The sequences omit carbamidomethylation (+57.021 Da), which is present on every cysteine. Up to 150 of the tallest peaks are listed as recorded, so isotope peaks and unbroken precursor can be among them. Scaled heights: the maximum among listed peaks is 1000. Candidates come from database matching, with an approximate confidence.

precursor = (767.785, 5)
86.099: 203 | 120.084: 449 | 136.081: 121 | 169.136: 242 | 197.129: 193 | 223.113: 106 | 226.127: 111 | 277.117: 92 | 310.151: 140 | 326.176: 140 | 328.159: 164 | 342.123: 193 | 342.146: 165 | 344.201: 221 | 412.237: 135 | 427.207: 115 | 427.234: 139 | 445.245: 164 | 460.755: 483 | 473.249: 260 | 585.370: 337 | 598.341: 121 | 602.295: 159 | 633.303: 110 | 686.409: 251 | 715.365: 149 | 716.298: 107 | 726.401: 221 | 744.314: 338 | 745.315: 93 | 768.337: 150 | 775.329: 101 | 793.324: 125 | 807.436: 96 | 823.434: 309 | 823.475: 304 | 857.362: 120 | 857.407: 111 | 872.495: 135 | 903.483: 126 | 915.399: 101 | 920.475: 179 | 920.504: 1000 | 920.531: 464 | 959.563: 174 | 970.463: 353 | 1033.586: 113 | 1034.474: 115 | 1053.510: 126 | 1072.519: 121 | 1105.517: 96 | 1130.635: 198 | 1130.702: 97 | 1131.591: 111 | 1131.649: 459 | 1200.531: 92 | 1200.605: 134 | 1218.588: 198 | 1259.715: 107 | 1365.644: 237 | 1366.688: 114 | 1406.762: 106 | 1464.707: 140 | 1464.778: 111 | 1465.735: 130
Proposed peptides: {"SYDDQLAQIAPETVPEDFILGIEDDTSSVTPVELK": "60%"}
Neutral mass: 3833.889 Da
Interpreted peaks: 86.10 = L/I immonium | 585.37 = y5 | 686.41 = y6 | 775.33 = b7-18 | 793.32 = b7 | 872.50 = y8 | 1034.47 = b9 | 1105.52 = b10

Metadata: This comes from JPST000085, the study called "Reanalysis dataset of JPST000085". The sample analysed here came from Homo sapiens. Recorded for this sample: strain: 585A1 induced pluripotent stem cell line; material: cells. The digestion used trypsin. Instrument used: TripleTOF 5600.